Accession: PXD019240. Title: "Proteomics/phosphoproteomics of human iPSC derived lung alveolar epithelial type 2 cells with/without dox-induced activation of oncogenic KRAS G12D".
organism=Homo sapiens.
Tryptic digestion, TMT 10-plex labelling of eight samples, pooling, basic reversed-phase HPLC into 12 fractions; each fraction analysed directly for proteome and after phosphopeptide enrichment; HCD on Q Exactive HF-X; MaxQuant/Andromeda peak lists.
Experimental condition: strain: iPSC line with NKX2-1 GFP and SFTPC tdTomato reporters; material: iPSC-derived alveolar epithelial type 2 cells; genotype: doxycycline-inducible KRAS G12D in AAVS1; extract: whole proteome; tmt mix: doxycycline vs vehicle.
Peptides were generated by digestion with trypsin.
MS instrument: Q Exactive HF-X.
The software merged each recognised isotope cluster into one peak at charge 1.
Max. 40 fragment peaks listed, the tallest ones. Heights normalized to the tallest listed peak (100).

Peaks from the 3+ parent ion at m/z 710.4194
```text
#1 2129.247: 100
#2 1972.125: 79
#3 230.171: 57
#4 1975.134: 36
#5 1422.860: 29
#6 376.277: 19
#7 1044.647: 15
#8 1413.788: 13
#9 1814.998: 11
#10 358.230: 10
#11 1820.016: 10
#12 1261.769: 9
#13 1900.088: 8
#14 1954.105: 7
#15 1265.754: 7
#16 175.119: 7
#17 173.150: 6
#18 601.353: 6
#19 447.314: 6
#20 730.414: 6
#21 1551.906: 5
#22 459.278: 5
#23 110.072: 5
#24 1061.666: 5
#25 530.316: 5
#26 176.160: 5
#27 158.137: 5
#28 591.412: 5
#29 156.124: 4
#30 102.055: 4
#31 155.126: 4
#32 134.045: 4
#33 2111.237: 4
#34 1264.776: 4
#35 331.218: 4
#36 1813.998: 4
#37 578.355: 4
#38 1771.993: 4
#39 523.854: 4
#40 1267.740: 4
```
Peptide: (tmt)-EK(tmt)SK(tmt)FDEMAK(tmt)
Confidence in the match: almost certain
Monoisotopic mass: 2128.2374 Da
Matched intensity: 46%
Bonds covered: 5 of 9
Protein match: High mobility group protein B3 (HMGB3, O15347)
Residues: 56-65
Organism: Homo sapiens
Observed mass: 2128.236 Da
Stretches of unproven order: E1-K2, S3-D6
Interpreted peaks:
102.055 imm. E
230.171 tag ion
331.218 a_1
376.277 y_1
447.314 y_2
578.355 y_3
1413.788 y_8
1422.860 b_6
1551.906 b_7
2129.247 precursor